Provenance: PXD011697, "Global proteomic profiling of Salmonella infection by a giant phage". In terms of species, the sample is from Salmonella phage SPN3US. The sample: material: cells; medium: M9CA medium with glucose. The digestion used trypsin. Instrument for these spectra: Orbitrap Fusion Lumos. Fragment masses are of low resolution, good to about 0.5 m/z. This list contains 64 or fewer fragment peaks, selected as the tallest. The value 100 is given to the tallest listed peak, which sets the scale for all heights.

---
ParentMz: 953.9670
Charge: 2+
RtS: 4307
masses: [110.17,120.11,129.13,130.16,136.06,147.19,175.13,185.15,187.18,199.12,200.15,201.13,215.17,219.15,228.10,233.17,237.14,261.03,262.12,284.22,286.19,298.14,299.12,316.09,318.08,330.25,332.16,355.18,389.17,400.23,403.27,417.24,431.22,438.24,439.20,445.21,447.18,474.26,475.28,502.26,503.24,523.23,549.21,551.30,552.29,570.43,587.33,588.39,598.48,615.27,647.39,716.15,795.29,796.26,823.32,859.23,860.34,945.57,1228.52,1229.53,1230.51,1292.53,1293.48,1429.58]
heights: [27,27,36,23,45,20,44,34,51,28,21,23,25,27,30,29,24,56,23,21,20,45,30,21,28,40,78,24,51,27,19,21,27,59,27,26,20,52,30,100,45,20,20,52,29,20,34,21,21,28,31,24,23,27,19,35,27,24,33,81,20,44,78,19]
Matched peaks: 147.19 [y1], 549.21 [y4], 598.48 [y10++], 1292.53 [y11], 185.15 [b2], 332.16 [b3], 445.21 [b4], 502.26 [b5], 615.27 [b6], 129.13 [y1-H2O], 474.26 [a5], 587.33 [a6], 417.24 [a4 or y3-NH3], 503.24 [b5 iso1]
Possible identities:
- IAM(+15.99)LGIPPSDM(+15.99)SIDWTK (confidence 99%)
Monoisotopic mass: 1905.9216 Da
Mass error: -1.1 ppm
Backbone bonds with an ion: 8 of 16
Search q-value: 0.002
Precursor neutral mass: 1905.919 Da